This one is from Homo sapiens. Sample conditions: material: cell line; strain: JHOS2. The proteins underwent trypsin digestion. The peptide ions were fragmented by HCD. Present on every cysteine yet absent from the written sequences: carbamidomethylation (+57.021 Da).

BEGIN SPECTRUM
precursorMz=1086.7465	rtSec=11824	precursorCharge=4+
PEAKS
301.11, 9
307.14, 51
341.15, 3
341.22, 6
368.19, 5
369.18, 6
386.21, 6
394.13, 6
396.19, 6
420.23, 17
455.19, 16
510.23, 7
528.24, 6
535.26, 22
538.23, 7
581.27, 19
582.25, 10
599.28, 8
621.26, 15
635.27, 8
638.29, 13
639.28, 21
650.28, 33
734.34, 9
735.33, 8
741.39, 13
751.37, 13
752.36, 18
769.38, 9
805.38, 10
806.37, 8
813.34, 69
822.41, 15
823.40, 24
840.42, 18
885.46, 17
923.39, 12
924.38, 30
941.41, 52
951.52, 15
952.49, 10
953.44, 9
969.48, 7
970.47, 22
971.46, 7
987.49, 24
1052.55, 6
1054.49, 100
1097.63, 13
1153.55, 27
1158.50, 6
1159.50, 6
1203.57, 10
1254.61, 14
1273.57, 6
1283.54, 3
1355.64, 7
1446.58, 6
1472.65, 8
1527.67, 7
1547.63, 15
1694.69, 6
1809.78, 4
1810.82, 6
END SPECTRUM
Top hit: ENGLNAGLAFPTGCSLNNCAAHYTPNAGDTTVLQYDDICK with an M+1 precursor
Match confidence: favoured, 70%
Other candidates: ENGLNAGLAFPTGCSLNNCAAHYTPN(deam)AGDTTVLQYDDICK (outside chance, 15%)
Protein: Methionine aminopeptidase 2 (METAP2, P50579) | Protein positions: 210-249 | Organism: Homo sapiens | Observed mass: 4342.957 Da (M+1 peak)
Assigned peaks, assuming the first: 301.11 = b3; 307.14 = y2; 341.22 = int(VLQ); 394.13 = int(YDD); 396.19 = b4-H2O; 420.23 = y3; 455.19 = int(PNAGD); 510.23 = b5-H2O; 528.24 = b5; 535.26 = y4; 581.27 = b6-H2O; 582.25 = b6-NH3; 599.28 = b6; 638.29 = b7-H2O; 639.28 = b7-NH3; 650.28 = y5; 741.39 = a8; 751.37 = b8-H2O; 752.36 = b8-NH3; 769.38 = b8; 813.34 = y6; 822.41 = b9-H2O; 823.40 = b9-NH3; 840.42 = b9; 923.39 = y7-H2O; 924.38 = y7-NH3; 941.41 = y7; 969.48 = b10-H2O; 970.47 = b10-NH3; 987.49 = b10; 1054.49 = y8; 1153.55 = y9; 1254.61 = y10; 1355.64 = y11; 1472.65 = b15-NH3